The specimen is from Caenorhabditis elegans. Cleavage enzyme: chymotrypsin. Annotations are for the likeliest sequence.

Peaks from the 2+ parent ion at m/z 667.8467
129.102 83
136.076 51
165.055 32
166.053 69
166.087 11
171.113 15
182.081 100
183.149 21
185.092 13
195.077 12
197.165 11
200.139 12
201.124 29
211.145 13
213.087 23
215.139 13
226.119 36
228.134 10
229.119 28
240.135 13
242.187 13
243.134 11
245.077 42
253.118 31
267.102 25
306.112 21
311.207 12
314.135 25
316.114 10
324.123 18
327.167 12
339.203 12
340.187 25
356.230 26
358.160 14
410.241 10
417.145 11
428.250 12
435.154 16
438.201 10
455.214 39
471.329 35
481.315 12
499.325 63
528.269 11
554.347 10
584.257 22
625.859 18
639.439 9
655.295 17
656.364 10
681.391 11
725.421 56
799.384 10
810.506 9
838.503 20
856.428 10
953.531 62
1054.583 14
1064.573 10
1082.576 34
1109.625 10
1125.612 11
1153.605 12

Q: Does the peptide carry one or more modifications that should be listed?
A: No, none to report.

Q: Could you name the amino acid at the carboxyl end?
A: It is tyrosine (Y).

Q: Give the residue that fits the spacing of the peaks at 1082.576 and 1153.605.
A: Delta = 71.029; match: alanine (A) (residue mass 71.037).

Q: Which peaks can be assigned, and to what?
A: 182.081 [y1 +Y]; 253.118 [y2 +A]; 242.187 [b2 +KL]; 499.325 [b5 +SGL]; 725.421 [b7 +PE]; 838.503 [b8 +L]; 953.531 [b9 +D]; 1082.576 [b10 +E]; 1153.605 [b11 +A]; 311.207 [b3-H2O]; 481.315 [b5-H2O]; 1064.573 [b10-H2O]; 471.329 [a5]; 810.506 [a8]; 1054.583 [a10]; 1125.612 [a11]; 316.114 [int(DEA)]; 340.187 [int(LPE)]; 358.160 [int(ELD)]; 455.214 [int(PELD)]; 584.257 [int(PELDE)]; 655.295 [int(PELDEA)]; 136.076 [immonium Y]

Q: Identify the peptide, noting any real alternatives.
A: KLSGLPELDEAY
Conf.: 99%

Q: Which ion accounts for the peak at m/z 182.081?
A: The identity of the m/z 182.081 peak is y1: the last residue (Y), charge 1+.

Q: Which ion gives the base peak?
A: The peak at m/z 182.081 is assigned to y1, which represents the last residue (Y), charge 1+.

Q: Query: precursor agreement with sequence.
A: The mass error is +1.7 ppm, as the calculated m/z is 667.8456.

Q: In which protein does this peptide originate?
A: Ribosome-binding protein 1 (tcc-1, Q9GRZ9), residues 161 to 172.